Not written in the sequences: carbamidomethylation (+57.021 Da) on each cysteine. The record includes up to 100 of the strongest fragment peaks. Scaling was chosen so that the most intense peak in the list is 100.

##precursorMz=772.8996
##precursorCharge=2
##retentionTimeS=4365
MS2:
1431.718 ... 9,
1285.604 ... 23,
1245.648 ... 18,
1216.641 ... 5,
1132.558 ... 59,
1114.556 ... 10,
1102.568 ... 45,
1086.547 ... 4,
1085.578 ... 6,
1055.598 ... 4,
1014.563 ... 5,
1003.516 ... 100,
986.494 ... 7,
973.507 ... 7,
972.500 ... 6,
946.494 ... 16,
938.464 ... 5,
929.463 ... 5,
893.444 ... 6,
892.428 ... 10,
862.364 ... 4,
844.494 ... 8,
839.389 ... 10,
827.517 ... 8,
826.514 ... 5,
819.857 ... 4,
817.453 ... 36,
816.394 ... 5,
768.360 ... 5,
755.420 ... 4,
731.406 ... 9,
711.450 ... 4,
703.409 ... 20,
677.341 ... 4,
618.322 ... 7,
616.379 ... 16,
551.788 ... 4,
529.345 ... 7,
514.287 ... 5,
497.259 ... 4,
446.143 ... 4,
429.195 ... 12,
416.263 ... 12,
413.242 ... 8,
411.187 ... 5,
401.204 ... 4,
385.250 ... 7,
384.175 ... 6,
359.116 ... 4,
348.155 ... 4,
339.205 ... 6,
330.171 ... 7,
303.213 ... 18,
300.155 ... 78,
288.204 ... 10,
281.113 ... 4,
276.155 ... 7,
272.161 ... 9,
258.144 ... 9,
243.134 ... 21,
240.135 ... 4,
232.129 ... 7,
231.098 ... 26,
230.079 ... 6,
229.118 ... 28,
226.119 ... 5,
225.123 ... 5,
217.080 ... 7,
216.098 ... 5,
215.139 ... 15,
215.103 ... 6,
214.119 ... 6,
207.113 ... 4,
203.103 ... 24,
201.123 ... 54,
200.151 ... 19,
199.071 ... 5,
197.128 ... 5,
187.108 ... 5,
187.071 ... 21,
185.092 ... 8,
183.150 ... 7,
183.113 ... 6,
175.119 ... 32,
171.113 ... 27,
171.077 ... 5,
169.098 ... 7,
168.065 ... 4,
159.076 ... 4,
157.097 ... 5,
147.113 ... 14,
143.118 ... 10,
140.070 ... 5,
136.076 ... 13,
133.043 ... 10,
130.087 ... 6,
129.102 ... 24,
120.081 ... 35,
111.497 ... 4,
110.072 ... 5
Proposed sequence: IGELEGENSSLQIR
Certainty: secure
PTMs: none
Calculated monoisotopic mass: 1543.7842 Da
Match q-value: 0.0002
Protein: alcohol-forming fatty acyl-CoA reductase (NADPH) (GEV33_009973, A0A8J6HE78)
Precursor neutral mass: 1543.785 Da
Annotated peaks: 143.118 [a2]; 171.113 [b2]; 175.119 [y1]; 272.161 [a3]; 288.204 [y2]; 300.155 [b3]; 413.242 [b4]; 416.263 [y3]; 429.195 [int. GELE]; 529.345 [y4]; 616.379 [y5]; 703.409 [y6]; 817.453 [y7]; 929.463 [y8-NH3]; 946.494 [y8]; 986.494 [y9-NH3]; 1003.516 [y9]; 1114.556 [y10-H2O]; 1132.558 [y10]; 1245.648 [y11]; 1431.718 [y13]

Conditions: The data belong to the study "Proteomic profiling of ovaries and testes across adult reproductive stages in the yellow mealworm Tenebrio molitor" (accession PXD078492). The sample analysed here came from Tenebrio molitor. Experimental condition: material: ovary; time: 1 days post-eclosion. Digestion was done with trypsin. Fragment spectra were generated by HCD and measured on Q Exactive HF.